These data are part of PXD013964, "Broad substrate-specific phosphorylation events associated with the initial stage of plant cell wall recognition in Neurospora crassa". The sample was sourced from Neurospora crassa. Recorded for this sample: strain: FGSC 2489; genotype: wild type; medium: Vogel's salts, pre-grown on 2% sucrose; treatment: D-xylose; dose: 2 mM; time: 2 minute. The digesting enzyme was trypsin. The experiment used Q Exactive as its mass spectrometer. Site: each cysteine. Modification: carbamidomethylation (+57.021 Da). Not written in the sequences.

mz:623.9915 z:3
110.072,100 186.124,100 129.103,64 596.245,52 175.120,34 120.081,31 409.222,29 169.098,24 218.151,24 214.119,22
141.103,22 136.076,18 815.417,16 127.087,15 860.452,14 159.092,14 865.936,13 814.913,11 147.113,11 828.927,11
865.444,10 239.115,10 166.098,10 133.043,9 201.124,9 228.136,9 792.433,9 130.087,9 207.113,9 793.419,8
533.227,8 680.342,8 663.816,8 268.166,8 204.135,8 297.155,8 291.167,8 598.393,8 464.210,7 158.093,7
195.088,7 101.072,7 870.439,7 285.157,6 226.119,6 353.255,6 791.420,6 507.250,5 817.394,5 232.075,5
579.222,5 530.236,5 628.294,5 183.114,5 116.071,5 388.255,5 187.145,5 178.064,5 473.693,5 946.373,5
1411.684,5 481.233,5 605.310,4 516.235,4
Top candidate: NVACCGGFHRLPLGIKA (prob. 90%)
Modifications: only the fixed ones; Theoretical neutral mass: 1868.9502 Da; Error: +1.3 ppm; Share of listed intensity explained: 37%; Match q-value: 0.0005; Protein match: 4-amino-5-hydroxymethyl-2-methylpyrimidine phosphate synthase (nmt-1, A7UXC1); Location: 326-342; Residues whose order the peaks leave open: N1-V2, C4-L11, P12-L13, G14-I15, K16-A17
Assigned peaks: 218.151 y2; 388.255 y4; 598.393 y6; 793.419 y14++; 828.927 y15++; 214.119 b2; 285.157 b3; 201.124 y2-NH3; 186.124 a2; 268.166 int PLG; 110.072 imm H; 120.081 imm F; 133.043 imm C(cam)